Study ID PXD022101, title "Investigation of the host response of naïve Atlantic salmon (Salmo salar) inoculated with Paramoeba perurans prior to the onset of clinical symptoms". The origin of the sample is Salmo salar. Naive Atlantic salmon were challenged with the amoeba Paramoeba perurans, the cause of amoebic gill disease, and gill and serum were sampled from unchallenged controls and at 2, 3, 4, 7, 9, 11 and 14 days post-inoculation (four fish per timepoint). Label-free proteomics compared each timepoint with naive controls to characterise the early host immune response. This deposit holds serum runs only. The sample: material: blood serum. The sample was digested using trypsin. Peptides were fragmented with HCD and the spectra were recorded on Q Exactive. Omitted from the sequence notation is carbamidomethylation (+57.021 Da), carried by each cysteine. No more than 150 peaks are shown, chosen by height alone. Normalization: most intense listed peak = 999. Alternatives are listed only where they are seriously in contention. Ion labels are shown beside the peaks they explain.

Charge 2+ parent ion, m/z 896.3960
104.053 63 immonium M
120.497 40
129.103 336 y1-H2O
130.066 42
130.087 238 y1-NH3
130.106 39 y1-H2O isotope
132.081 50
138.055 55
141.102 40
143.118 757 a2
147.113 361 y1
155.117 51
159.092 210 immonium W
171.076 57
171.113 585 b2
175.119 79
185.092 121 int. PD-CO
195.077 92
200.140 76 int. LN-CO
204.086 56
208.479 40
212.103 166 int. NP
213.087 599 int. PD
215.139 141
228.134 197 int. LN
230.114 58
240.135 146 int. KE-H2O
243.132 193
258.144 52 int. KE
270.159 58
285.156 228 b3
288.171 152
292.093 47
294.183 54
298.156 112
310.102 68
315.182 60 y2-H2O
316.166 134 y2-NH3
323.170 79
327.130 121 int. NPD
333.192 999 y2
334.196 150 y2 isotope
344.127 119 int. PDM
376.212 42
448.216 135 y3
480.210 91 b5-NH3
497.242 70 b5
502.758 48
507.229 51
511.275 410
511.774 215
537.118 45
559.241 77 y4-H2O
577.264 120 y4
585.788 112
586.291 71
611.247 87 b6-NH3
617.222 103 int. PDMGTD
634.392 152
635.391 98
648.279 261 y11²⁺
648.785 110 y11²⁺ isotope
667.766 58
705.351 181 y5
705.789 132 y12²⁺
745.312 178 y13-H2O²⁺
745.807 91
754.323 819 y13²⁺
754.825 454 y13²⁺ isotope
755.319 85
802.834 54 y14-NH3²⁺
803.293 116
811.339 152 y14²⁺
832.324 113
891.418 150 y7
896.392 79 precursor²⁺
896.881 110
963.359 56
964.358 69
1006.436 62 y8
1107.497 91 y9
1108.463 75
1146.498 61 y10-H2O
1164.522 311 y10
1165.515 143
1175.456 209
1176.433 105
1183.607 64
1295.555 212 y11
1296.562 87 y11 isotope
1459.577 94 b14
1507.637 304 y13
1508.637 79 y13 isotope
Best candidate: GLNPDMGTDADKEDWK (prob. 99%)
PTMs: none; Elemental formula: C75H114N20O29S; Calculated monoisotopic mass: 1790.7781 Da; Precursor mass error: -0.4 ppm; Intensity explained: 72%; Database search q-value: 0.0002; Protein: L-lactate dehydrogenase (LOC106573043, A0A1S3MJX7); Taxon: Salmo salar; Neutral mass: 1790.777 Da; Order not shown by the fragments: G1-L2, A10-D11